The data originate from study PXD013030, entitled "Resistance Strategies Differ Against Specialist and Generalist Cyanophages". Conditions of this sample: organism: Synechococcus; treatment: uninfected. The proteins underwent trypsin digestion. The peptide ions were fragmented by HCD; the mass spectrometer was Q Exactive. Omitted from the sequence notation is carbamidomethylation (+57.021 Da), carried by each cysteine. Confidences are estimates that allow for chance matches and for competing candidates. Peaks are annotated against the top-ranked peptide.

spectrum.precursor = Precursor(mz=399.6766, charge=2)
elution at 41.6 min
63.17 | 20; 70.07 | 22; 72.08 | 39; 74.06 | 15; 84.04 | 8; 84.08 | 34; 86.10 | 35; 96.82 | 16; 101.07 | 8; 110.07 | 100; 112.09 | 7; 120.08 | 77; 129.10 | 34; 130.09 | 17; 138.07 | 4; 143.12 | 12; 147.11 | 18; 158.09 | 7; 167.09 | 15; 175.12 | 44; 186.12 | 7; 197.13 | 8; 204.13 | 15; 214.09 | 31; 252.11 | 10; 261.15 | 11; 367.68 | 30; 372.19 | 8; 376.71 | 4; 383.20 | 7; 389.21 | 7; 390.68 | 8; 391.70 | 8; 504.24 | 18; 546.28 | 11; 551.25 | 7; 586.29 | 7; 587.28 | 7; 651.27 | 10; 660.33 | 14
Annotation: 84.04 -> imm(Q-17) | 84.08 -> imm(K-17) | 101.07 -> imm(Q) | 120.08 -> imm(F) | 129.10 -> y1-18 | 130.09 -> y1-17 | 147.11 -> y1 | 186.12 -> y2-18 | 204.13 -> y2 | 261.15 -> y3 | 367.68 -> precursor-64^2 | 372.19 -> y4-17 | 389.21 -> y4 | 504.24 -> y5 | 587.28 -> y6-64 | 651.27 -> y6
Ranking: {"FM[Oxidation]DQGGK": 0.99}
Precursor mass error: +1.1 ppm
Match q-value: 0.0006
Measured neutral mass: 797.339 Da
Order not shown by the fragments: none